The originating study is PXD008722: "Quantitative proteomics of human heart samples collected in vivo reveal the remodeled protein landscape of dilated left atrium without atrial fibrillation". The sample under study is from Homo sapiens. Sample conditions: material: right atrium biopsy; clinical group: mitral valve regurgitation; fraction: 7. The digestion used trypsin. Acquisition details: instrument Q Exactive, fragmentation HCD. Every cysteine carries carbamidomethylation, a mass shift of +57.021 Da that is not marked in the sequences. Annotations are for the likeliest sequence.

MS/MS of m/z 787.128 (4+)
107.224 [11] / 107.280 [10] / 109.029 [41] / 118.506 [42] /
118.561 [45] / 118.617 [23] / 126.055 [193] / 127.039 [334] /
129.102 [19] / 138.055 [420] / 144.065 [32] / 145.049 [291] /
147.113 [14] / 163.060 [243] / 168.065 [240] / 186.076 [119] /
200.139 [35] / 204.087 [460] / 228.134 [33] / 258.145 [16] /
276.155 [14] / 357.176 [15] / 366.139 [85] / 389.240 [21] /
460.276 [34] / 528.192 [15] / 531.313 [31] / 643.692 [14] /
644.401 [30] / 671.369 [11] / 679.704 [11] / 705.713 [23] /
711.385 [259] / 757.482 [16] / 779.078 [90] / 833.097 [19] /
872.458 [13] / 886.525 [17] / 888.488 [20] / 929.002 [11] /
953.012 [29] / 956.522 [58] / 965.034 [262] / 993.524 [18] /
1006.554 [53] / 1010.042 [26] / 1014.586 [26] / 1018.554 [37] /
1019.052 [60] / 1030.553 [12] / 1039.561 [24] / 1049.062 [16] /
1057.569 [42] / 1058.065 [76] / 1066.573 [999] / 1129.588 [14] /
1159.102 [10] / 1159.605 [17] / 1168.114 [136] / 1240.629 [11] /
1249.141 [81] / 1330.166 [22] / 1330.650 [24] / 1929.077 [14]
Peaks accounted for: 129.102 is y1-H2O, 138.055 is ox HexNAc fragment, 144.065 is ox HexNAc fragment, 147.113 is y1, 168.065 is ox HexNAc-2H2O, 186.076 is ox HexNAc-H2O, 200.139 is a2, 204.087 is ox HexNAc, 228.134 is b2, 258.145 is y2-H2O, 276.155 is y2, 357.176 is b3, 366.139 is ox HexHexNAc, 389.240 is y3, 460.276 is y4, 528.192 is ox Hex2HexNAc, 531.313 is y5, 643.692 is Y0(3+), 644.401 is y6, 711.385 is Y1(3+), 757.482 is y7, 779.078 is Y2(3+), 833.097 is Y3(3+), 886.525 is y8, 965.034 is Y0(2+), 1014.586 is y9, 1066.573 is Y1(2+), 1168.114 is Y2(2+), 1249.141 is Y3(2+), 1330.166 is Y4(2+), 1929.077 is Y0
Possible peptides:
1. NLEKN(HexNAc2Hex5)STKQEILAALEK	0.90
Modifications: an N-glycan of composition HexNAc2Hex5 on N5 | Molecular formula: C129H221N25O64 | Monoisotopic mass: 3144.4807 Da | Share of listed intensity explained: 66% | Bond coverage: 11 of 16 | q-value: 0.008 | Protein: Prosaposin (PSAP, P07602) | Location: 422-438 | Observed mass: 3144.483 Da | Residues the ladder does not order: N1-L2, K4-K8